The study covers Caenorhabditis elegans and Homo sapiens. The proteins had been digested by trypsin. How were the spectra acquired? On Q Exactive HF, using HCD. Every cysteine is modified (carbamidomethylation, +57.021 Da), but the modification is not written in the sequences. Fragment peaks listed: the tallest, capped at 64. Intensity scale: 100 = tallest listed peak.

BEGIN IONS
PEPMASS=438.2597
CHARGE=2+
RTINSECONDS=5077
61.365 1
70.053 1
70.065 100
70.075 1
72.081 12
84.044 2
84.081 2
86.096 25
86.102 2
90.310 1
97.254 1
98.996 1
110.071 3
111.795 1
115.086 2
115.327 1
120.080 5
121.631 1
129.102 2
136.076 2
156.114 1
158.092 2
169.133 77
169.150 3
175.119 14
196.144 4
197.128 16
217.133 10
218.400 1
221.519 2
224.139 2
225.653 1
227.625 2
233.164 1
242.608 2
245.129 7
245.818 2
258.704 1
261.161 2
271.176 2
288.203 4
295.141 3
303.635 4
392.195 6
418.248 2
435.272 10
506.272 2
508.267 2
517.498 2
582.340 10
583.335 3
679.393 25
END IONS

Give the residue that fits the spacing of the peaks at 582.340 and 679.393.
The gap is 97.053, which matches proline (P), residue mass 97.053.

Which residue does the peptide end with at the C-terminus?
R (arginine).

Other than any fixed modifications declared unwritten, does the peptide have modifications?
No, nothing to report.

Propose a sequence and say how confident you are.
PVPFFLR
ID confidence: 0.98

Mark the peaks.
immonium P: 70.065
immonium V: 72.081
immonium L/I: 86.096
immonium F: 120.080
y1-NH3: 158.092
a2: 169.133
y1: 175.119
b2: 197.128
int(PF-CO): 217.133
int(FL-CO): 233.164
int(PF): 245.129
int(FL): 261.161
y2-NH3: 271.176
y2: 288.203
int(FF): 295.141
int(PFF): 392.195
y3-NH3: 418.248
y3: 435.272
y4: 582.340
y5: 679.393

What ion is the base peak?
Ion immonium P is the peak at m/z 70.065: the immonium ion of proline.

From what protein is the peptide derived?
Large ribosomal subunit protein uL15m (MRPL15, Q9P015, Homo sapiens), residues 190 to 196.

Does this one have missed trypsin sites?
Zero missed sites.

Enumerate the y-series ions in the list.
y1, y2, y3, y4 and y5.